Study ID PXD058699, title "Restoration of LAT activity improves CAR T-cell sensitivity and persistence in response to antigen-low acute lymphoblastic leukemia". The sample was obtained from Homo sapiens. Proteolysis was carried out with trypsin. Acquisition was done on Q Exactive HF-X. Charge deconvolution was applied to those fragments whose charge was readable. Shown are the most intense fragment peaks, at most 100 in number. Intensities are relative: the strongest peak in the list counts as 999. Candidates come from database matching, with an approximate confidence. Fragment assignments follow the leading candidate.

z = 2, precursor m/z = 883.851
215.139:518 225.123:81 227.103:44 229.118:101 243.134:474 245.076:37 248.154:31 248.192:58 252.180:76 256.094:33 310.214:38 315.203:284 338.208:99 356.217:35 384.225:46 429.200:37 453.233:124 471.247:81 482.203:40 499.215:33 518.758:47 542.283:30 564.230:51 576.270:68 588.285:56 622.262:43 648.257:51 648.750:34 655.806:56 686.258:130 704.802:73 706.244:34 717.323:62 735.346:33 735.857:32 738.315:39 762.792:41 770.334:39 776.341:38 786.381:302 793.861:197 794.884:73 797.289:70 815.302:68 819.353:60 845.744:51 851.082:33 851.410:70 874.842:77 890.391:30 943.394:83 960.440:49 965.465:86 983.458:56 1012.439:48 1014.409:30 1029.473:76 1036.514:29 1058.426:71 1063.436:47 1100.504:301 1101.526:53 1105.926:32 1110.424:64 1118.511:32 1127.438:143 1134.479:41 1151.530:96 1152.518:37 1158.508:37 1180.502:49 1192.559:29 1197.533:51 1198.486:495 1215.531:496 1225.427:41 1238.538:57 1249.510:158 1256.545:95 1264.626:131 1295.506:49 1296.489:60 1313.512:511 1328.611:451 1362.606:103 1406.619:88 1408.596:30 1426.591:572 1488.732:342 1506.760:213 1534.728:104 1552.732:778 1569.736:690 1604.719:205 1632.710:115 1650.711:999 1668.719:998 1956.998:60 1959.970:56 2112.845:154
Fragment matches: 215.139 [a2], 225.123 [b2-H2O], 243.134 [b2], 315.203 [y3], 338.208 [b3-H2O], 356.217 [b3], 384.225 [y4-H3PO4], 453.233 [b4-H2O], 471.247 [b4], 482.203 [y4], 542.283 [b5], 564.230 [y10-H3PO4++], 588.285 [y6-H3PO4], 622.262 [y6-CH4SO], 686.258 [y6], 706.244 [y12++], 717.323 [y7-H3PO4], 762.792 [y13++], 770.334 [y14-H3PO4++], 797.289 [y7-H2O], 815.302 [y7], 874.842 [prec-H2O++], 943.394 [y8], 960.440 [y9-H3PO4], 983.458 [b9-H3PO4], 1058.426 [y9], 1063.436 [b9-H2O], 1127.438 [y10-H3PO4], 1198.486 [y11-H3PO4], 1225.427 [y10], 1313.512 [y12-H3PO4], 1426.591 [y13-H3PO4]
Suggested sequence: EIIDAS[Phospho]DKEGM[Oxidation]S[Phospho]PAK (0.99)
Share of listed intensity explained: 33% | Backbone bonds with an ion: 10 of 14 | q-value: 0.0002 | Protein match: Serine/threonine-protein kinase PRP4 homolog (PRP4K, Q13523) | Protein positions: 82-96 | Organism: Homo sapiens | Measured neutral mass: 1765.687 Da | Order taken from the database: E1-I2, G10-M11, P13-K15